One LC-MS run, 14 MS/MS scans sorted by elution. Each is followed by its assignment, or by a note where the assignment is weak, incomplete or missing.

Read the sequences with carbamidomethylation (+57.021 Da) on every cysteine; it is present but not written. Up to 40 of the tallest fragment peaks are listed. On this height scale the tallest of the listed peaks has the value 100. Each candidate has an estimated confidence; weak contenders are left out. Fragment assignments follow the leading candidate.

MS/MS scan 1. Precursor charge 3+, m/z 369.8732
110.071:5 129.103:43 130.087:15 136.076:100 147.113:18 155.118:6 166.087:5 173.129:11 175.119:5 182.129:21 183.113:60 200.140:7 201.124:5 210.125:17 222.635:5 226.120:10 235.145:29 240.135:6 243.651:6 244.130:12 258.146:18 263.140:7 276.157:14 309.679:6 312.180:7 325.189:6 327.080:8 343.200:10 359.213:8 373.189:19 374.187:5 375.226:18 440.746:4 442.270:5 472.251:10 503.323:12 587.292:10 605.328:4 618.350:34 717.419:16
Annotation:
| m/z | ion |
|---|---|
| 147.113 | y1 |
| 276.157 | y2 |
| 375.226 | y3 |
| 503.323 | y4 |
| 618.350 | y5 |
| 309.679 | y5++ |
| 717.419 | y6 |
| 359.213 | y6++ |
| 440.746 | y7++ |
| 129.103 | y1-H2O |
| 130.087 | y1-NH3 |
| 258.146 | y2-H2O |
| 243.651 | y4-NH3++ |
| 210.125 | b2-H2O |
| 373.189 | b3-H2O |
| 587.292 | b5-H2O |
| 200.140 | a2 |
| 235.145 | internal VY-CO |
| 244.130 | internal DK |
| 263.140 | internal VY |
| 343.200 | internal VDK |
| 442.270 | internal VDKV |
| 136.076 | imm. Y |
Match: QVYVDKVEK
Probability: 99%
Other possibilities: none

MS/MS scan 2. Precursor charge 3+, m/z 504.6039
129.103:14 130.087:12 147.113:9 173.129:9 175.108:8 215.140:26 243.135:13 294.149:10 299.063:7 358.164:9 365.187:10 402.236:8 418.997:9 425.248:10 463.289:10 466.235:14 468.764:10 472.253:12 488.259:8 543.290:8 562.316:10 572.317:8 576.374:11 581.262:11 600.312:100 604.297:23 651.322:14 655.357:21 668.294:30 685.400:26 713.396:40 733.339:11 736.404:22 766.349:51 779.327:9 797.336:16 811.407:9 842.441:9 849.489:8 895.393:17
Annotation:
| m/z | ion |
|---|---|
| 147.113 | y1 |
| 811.407 | y8 |
| 562.316 | y11++ |
| 655.357 | y12++ |
| 129.103 | y1-H2O |
| 130.087 | y1-NH3 |
| 175.108 | a2 |
Match: TTWAIKHAASNPSK
Probability: 90%
Other possibilities: none
Probably co-isolated: LRSDAGLESDTAM(+15.99)K/3 at m/z 503.91, with y2 294.149, y3 365.187, y4 466.235, b4 472.253, b5 543.290, y5 581.262, b6 600.312, y6 668.294, b7 713.396, y7 797.336, b8 842.441

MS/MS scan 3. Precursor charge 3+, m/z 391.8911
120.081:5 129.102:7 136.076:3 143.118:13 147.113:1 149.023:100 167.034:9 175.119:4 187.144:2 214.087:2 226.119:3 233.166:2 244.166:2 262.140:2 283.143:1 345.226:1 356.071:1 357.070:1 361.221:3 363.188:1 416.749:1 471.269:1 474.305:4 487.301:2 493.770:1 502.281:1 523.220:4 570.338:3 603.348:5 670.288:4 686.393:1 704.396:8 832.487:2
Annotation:
| m/z | ion |
|---|---|
| 175.119 | y1 |
| 361.221 | y3 |
| 474.305 | y4 |
| 603.348 | y5 |
| 704.396 | y6 |
| 832.487 | y7 |
| 416.749 | y7++ |
| 502.281 | y9++ |
| 493.770 | y9-NH3++ |
| 143.118 | a2 |
Match: GIGNKTEISVR
Probability: 99%
Other possibilities: none

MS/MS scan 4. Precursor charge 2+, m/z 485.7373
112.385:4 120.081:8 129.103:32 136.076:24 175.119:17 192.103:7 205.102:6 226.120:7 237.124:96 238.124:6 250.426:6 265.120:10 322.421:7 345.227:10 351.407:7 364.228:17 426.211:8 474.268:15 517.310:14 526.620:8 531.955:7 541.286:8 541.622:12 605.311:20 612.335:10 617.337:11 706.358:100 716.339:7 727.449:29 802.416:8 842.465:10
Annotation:
| m/z | ion |
|---|---|
| 175.119 | y1 |
| 345.227 | y3 |
| 474.268 | y4 |
| 605.311 | y5 |
| 706.358 | y6 |
| 265.120 | b2 |
| 426.211 | y7-H2O++ |
| 237.124 | a2 |
| 136.076 | imm. Y |
Match: TYTMEGIR
Probability: 99%
Other possibilities: none

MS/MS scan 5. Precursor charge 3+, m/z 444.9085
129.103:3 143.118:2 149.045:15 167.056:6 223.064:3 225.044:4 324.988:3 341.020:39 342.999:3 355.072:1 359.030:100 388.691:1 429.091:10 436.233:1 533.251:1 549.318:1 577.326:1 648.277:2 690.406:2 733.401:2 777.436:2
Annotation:
| m/z | ion |
|---|---|
| 436.233 | y3 |
| 549.318 | y4 |
| 733.401 | y6 |
| 143.118 | a2 |
Match: GIKPGM(+15.99)PSIFNR
Probability: 90%
Other possibilities: none

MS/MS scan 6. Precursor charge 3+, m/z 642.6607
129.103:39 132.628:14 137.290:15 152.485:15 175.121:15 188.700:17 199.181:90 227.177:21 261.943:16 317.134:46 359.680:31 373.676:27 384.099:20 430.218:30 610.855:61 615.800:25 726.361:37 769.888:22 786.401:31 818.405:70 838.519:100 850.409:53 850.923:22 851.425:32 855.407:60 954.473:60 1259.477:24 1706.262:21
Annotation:
| m/z | ion |
|---|---|
| 175.121 | y1 |
| 726.361 | y5 |
| 855.407 | y6 |
| 954.473 | y7 |
| 850.409 | y13++ |
| 227.177 | b2 |
| 430.218 | b7++ |
| 818.405 | y13-CH4SO++ |
| 199.181 | a2 |
Match: LLPHM(+15.99)HNIVEYM(+15.99)LQR
Probability: 90%
Other possibilities: none

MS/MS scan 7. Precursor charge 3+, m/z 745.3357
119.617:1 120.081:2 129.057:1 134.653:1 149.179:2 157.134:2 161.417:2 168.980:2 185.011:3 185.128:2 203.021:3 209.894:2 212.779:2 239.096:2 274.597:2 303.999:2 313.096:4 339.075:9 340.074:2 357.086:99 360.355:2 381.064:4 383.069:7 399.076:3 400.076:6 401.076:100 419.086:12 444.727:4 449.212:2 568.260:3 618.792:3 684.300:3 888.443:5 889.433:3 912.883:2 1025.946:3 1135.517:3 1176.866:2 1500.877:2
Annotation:
| m/z | ion |
|---|---|
| 888.443 | y7 |
| 444.727 | y7++ |
| 618.792 | y10++ |
| 912.883 | y14++ |
| 185.128 | b2 |
| 157.134 | a2 |
| 120.081 | imm. F |
Match: IAPQYYDM(+15.99)SNFPQCEAKR
Probability: 60%
Other possibilities: none

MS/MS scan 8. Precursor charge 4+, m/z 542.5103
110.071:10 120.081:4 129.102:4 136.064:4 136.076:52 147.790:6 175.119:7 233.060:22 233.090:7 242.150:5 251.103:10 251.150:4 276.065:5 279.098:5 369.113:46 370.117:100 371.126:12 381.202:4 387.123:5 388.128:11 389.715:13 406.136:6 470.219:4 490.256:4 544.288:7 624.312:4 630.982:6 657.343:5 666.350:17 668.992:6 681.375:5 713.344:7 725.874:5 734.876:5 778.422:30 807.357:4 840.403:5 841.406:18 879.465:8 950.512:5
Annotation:
| m/z | ion |
|---|---|
| 175.119 | y1 |
| 681.375 | y5 |
| 778.422 | y6 |
| 389.715 | y6++ |
| 879.465 | y7 |
| 950.512 | y8 |
| 544.288 | y9++ |
| 666.350 | y11++ |
| 734.876 | y12++ |
| 490.256 | y12+++ |
| 279.098 | b2 |
| 381.202 | y6-NH3++ |
| 657.343 | y11-H2O++ |
| 725.874 | y12-H2O++ |
| 251.103 | a2 |
| 251.150 | internal LH |
| 276.065 | internal DC |
| 110.071 | imm. H |
| 120.081 | imm. F |
| 136.076 | imm. Y |
Match: YDCFLHPFHATPNTYKR
Probability: 99%
Other possibilities: none

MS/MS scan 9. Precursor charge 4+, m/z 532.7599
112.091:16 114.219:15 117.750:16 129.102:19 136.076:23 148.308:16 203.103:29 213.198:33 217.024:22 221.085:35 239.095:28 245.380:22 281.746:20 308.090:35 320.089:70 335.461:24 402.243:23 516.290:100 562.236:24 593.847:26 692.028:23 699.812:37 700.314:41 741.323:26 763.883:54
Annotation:
| m/z | ion |
|---|---|
| 402.243 | y3 |
| 516.290 | y4 |
| 763.883 | y12++ |
| 562.236 | b9++ |
| 699.812 | b11++ |
| 741.323 | b12-H2O++ |
| 203.103 | a2 |
| 136.076 | imm. Y |
| 700.314 | b11++ 13C |
Match: TESFHSYRDFQTINLNR
Probability: 90%
Other possibilities: none

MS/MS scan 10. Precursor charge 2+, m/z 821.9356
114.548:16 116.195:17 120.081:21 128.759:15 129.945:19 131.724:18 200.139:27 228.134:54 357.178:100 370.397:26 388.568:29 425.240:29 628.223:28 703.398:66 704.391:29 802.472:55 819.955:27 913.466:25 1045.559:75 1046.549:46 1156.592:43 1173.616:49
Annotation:
| m/z | ion |
|---|---|
| 703.398 | y6 |
| 802.472 | y7 |
| 1045.559 | y9 |
| 1173.616 | y10 |
| 228.134 | b2 |
| 357.178 | b3 |
| 1156.592 | y10-NH3 |
| 200.139 | a2 |
Match: INELQNEVSELQVK
Probability: 90%
Other possibilities: none

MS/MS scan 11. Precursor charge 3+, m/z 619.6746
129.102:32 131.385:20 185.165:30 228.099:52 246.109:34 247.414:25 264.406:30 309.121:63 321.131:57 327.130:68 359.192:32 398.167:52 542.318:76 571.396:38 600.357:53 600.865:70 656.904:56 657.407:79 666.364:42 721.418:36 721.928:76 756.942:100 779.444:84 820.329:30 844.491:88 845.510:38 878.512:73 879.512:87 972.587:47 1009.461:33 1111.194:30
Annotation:
| m/z | ion |
|---|---|
| 571.396 | y5 |
| 844.491 | y8 |
| 972.587 | y9 |
| 600.357 | y11++ |
| 656.904 | y12++ |
| 721.418 | y13++ |
| 756.942 | y14++ |
| 542.318 | y10-NH3++ |
| 327.130 | b3-H2O |
| 398.167 | b4-H2O |
| 657.407 | y12++ 13C |
Match: ESQAELVQKGSELVALR
Probability: 90%
Other possibilities: none
Probably co-isolated: SSALVIQSYIR/2 at m/z 618.85, with b3 246.109, b4 359.192, y6 779.444, y7 878.512

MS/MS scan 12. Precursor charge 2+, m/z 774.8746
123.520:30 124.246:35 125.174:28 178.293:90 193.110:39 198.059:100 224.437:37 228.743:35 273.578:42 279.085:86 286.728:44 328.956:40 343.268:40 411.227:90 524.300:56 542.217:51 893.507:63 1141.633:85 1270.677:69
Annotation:
| m/z | ion |
|---|---|
| 411.227 | y3 |
| 1141.633 | y9 |
| 1270.677 | y10 |
| 279.085 | b2 |
Match: MM(+15.99)ETFQQLITYK
Probability: 45%
Other possibilities: M(+15.99)METFQQLITYK (45%)

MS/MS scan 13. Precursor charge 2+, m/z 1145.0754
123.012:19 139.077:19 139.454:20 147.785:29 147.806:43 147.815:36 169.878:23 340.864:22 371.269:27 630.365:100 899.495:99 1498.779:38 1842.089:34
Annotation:
| m/z | ion |
|---|---|
| 630.365 | y5 |
| 899.495 | y8 |
| 1498.779 | y13 |
Match: IETSCSLLEQTQPATPSLWK
Probability: 60%
Other possibilities: none

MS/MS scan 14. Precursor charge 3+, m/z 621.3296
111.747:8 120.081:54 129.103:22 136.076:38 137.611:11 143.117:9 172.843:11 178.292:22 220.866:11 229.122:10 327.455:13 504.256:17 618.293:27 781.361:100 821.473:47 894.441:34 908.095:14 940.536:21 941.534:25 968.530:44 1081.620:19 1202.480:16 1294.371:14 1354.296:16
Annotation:
| m/z | ion |
|---|---|
| 504.256 | y4 |
| 618.293 | y5 |
| 781.361 | y6 |
| 894.441 | y7 |
| 821.473 | b6 |
| 968.530 | b7 |
| 1081.620 | b8 |
| 940.536 | a7 |
| 120.081 | imm. F |
| 136.076 | imm. Y |
| 941.534 | a7 13C |
Match: LRIFYQFLYNNNTR
Probability: 90%
Other possibilities: none

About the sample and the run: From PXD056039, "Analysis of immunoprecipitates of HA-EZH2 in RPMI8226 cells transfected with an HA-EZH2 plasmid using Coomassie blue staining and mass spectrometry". The sample analysed here came from Homo sapiens. Sample details: strain: RPMI8226; material: myeloma cell line immunoprecipitate; genotype: transfected with HA-EZH2 plasmid; treatment: anti-HA immunoprecipitation (bait HA-EZH2); extract: anti-HA immunoprecipitate, SDS-PAGE gel band, trypsin digest. Digestion of the proteins employed trypsin. How were the spectra acquired? On LTQ Orbitrap, using HCD.